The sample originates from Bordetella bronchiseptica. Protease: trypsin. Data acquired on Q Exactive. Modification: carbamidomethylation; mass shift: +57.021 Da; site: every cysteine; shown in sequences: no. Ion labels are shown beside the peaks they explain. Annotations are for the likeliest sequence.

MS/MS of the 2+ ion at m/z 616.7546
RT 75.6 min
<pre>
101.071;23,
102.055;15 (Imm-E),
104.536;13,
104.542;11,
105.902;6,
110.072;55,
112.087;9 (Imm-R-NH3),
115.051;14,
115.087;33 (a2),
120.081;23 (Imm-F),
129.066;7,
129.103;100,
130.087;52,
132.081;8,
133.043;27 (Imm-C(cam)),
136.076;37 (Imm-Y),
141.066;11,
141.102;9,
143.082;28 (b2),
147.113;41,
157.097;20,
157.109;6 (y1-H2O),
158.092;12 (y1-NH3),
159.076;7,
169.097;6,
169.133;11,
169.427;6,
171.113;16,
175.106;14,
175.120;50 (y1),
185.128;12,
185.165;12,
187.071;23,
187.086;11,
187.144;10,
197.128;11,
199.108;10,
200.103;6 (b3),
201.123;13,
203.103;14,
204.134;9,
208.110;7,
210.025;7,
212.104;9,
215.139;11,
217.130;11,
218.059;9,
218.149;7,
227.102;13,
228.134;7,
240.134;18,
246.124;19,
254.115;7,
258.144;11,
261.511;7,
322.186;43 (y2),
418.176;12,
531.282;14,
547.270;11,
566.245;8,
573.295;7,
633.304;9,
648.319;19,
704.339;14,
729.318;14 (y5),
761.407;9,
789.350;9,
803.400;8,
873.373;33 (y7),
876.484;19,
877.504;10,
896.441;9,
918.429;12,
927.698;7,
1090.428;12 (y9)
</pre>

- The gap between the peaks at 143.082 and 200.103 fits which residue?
  Measured gap 57.021 versus residue mass 57.021: a match to glycine (G).

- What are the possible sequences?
  - AAGCGSYEDFR [0.99]

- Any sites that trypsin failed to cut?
  There are none.

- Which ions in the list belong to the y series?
  y1, y2, y5, y7 and y9.

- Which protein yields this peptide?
  Regulator (SIS family) (BB3222, A0A0H3LUW4), residues 83 to 93.

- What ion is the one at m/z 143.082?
  Identity of m/z 143.082: b2 - the first 2 residues (AA), charge 1+.